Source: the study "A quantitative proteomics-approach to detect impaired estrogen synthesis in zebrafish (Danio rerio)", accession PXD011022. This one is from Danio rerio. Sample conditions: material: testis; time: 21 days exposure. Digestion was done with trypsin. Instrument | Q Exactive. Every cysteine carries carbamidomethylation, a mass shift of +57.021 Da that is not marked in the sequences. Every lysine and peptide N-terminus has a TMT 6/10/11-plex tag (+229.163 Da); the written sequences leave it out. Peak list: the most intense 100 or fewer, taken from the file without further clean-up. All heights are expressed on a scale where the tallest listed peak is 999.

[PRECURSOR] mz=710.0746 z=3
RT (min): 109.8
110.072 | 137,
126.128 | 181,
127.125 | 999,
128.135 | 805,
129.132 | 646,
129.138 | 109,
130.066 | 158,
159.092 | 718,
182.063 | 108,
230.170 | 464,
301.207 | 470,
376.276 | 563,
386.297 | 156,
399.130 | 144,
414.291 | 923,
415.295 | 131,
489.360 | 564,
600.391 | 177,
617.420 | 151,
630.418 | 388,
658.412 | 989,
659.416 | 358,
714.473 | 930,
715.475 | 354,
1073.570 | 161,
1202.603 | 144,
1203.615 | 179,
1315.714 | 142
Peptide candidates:
- ALPFWNDEIVPQIK (secure, 99%)
Bonds covered: 9 of 13; Source protein: Phosphoglycerate mutase (pgam1a, Q7SZR4); Position in protein: 163-176; Observed mass: 2127.202 Da; Residues whose order the peaks leave open: P3-F4, W5-D7, I9-V10
Assigned peaks:
reporter: 126.128
reporter: 127.125
reporter: 128.135
reporter: 129.132
reporter: 129.138
imm W: 159.092
cleaved tag: 230.170
b1: 301.207
y1: 376.276
a2: 386.297
b2: 414.291
b2 13C: 415.295
y2: 489.360
y3-NH3: 600.391
y3: 617.420
a4: 630.418
b4: 658.412
b4 13C: 659.416
y4: 714.473
y4 13C: 715.475
b7: 1073.570
b8: 1202.603
b8 13C: 1203.615